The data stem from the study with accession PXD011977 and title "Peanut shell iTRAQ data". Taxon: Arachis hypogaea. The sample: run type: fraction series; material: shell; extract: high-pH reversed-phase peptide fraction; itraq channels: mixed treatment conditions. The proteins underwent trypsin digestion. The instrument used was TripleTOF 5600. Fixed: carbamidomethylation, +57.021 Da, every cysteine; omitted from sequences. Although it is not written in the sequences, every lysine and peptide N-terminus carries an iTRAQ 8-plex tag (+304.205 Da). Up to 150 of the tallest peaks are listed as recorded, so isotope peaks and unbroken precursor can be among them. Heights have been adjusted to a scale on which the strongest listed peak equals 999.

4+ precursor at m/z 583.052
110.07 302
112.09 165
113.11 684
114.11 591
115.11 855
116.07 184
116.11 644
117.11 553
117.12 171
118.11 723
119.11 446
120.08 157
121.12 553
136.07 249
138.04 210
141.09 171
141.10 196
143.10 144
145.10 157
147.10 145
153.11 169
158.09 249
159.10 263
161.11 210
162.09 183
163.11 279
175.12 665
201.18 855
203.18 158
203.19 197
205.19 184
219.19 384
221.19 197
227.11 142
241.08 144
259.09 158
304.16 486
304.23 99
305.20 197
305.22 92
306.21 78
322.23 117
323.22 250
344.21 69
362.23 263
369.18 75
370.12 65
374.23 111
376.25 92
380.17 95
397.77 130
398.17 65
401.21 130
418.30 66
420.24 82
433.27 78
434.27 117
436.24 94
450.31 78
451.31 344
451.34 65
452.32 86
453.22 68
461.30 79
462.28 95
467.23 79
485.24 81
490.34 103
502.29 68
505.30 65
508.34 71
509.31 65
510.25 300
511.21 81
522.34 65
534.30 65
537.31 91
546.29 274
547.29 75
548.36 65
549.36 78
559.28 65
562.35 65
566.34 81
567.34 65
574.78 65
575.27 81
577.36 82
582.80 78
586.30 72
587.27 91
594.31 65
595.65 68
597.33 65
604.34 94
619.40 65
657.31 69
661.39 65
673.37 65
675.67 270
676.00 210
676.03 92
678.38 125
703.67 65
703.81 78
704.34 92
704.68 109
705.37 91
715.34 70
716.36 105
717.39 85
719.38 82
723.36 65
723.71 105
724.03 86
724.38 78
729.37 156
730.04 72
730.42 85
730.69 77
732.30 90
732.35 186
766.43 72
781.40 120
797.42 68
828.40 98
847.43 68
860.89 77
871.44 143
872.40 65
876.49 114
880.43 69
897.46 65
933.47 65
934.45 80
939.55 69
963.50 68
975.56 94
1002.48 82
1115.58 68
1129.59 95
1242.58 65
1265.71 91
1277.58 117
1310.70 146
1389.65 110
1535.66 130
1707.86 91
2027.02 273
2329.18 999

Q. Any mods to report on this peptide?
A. No, none to report.

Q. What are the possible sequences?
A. GKEEEEMRGEIEER
Confidence in the match: 0.99

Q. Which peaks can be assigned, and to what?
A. prec+ at 2329.18; reporter ion at 115.11; reporter ion at 118.11; reporter ion at 113.11; y1+ at 175.12; reporter ion at 116.11; reporter ion at 114.11; reporter ion at 117.11; reporter ion at 121.12; y2+ at 304.16; reporter ion at 119.11; y8++ at 510.25; y4+ at 546.29; b1+ at 362.23; y1-NH3+ at 158.09; y6+ at 732.35; reporter ion at 117.12; b6+ at 1310.70; y7-NH3+ at 871.44; b2++ at 397.77; y12+ at 1535.66; y10+ at 1277.58; b3++ at 462.28; y11++ at 703.81; y5-H2O+ at 657.31; y9++ at 574.78

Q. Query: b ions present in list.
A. b1, b2, b3 and b6.

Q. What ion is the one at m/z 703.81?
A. mz=703.81; ion=y11++; description=the last 11 residues (EEEMRGEIEER), charge 2+

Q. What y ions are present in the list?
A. y1, y2, y4, y6, y8, y9, y10, y11 and y12.